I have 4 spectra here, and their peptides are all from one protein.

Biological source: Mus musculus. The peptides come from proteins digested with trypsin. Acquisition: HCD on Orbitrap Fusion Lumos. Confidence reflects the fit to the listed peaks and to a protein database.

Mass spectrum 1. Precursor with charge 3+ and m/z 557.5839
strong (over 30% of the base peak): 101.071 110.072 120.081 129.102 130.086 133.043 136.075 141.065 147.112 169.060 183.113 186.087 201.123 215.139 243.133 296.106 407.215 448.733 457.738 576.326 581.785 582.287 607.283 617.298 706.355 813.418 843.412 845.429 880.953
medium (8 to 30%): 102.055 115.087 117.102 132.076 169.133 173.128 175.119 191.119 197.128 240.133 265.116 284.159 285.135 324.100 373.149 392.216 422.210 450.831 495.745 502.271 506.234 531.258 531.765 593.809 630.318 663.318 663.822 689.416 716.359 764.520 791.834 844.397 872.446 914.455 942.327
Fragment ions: immonium Q at 101.071, immonium H at 110.072, immonium F at 120.081, y(1)-H2O at 129.102, y(1)-NH3 at 130.086, immonium C(cam) at 133.043, immonium Y at 136.075, y(1) at 147.112, b(2)-NH3 at 169.060, b(2) at 186.087, y(7)^2+ at 422.210, y(8)^2+ at 495.745, y(4) at 506.234, y(9)^2+ at 531.258, y(10)^2+ at 581.785, y(5) at 607.283, y(11)^2+ at 663.318, y(11)^2+ 13C at 663.822, y(6) at 706.355, y(13)-NH3^2+ at 791.834, y(7) at 843.412
Ranking:
1. ANC[Carbamidomethyl]YTAFHVTC[Carbamidomethyl]AQK: confident

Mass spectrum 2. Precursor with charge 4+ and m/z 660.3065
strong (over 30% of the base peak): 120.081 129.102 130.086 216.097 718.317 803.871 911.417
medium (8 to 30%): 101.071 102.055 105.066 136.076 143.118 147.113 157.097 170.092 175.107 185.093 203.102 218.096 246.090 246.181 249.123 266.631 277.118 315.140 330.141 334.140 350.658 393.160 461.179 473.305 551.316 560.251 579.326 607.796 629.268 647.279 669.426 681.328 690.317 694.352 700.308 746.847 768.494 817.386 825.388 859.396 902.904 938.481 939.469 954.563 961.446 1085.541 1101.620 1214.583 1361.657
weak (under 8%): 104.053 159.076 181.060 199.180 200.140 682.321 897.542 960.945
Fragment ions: immonium Q at 101.071, immonium E at 102.055, immonium M at 104.053, immonium F at 120.081, y(1)-H2O at 129.102, y(1)-NH3 at 130.086, y(1) at 147.113, int. SA at 159.076, int. SQ at 216.097, int. NM-CO at 218.096, int. NM at 246.090, int. FE-CO at 249.123, int. FE at 277.118, b(6)-H2O^2+ at 315.140, int. SQN at 330.141, b(7)-H2O^2+ at 350.658, int. NMF at 393.160, b(4) at 461.179, b(5) at 560.251, y(4) at 579.326, y(9)^2+ at 607.796, b(6)-H2O at 629.268, b(6) at 647.279, y(10)^2+ at 681.328, a(7) at 690.317, y(5) at 694.352, b(7)-H2O at 700.308, b(7) at 718.317, y(11)^2+ at 746.847, y(12)^2+ at 803.871, b(8) at 817.386, y(6) at 825.388, y(13)-NH3^2+ at 859.396, y(14)-NH3^2+ at 902.904, y(14)^2+ at 911.417, y(7) at 938.481, y(15)^2+ at 960.945, y(15)^2+ 13C at 961.446, y(8) at 1085.541, y(9) at 1214.583, y(10) at 1361.657
Ranking:
1. KGDC[Carbamidomethyl]VSAVSQNMFEFLMDRFEK: confident

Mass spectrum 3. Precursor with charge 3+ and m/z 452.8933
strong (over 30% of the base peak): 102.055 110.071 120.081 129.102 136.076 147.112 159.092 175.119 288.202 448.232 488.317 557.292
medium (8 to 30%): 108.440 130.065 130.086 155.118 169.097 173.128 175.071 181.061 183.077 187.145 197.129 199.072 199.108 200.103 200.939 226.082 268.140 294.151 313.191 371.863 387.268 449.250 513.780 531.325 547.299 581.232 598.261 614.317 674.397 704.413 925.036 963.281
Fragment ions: a(1) at 102.055, y(1) at 175.119, b(2)-H2O at 226.082, y(2) at 288.202, y(9)^3+ at 371.863, y(3) at 448.232, y(7)^2+ at 449.250, y(8)^2+ at 513.780, y(4) at 547.299, y(9)^2+ at 557.292, b(5)-H2O at 598.261, y(10)^2+ at 614.317
Ranking:
1. ENSERPPVC[Carbamidomethyl]LR: confident

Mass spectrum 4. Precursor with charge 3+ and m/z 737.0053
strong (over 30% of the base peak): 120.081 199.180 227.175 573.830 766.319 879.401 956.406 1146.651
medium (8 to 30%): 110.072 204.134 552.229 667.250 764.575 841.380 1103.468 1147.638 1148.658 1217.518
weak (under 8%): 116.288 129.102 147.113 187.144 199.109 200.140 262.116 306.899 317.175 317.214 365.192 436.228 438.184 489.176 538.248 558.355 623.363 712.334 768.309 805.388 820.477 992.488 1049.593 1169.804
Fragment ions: immonium H at 110.072, immonium F at 120.081, y(1)-H2O at 129.102, y(1) at 147.113, a(2) at 200.140, int. FN at 262.116, b(3) at 365.192, b(4) at 436.228, y(3) at 438.184, int. VDNC[Carbamidomethyl] at 489.176, y(4) at 552.229, y(5) at 667.250, b(6) at 712.334, y(6) at 766.319, b(7) at 841.380, y(7) at 879.401, b(8) at 956.406, y(8) at 992.488, b(9) at 1103.468, b(10) at 1217.518
Ranking:
1. NLHAFEEDFNLIVDNC[Carbamidomethyl]MK: confident
Further peaks fit a co-eluting peptide: LLVPTQYVGAIIGK/2 at m/z 736.45, with y(2) at 204.134, b(2) at 227.175, y(3) at 317.214, y(6) at 558.355, y(10) at 1049.593, y(11) at 1146.651

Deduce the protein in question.
Bromodomain-containing protein 1 (Brd1, G5E8P1).

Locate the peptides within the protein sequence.
ENSERPPVCLR (78-88), KGDCVSAVSQNMFEFLMDRFEK (174-195), ANCYTAFHVTCAQK (344-357), NLHAFEEDFNLIVDNCMK (623-640).

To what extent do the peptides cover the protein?
The peptides include 65 of the 1058 residues of the protein (6%).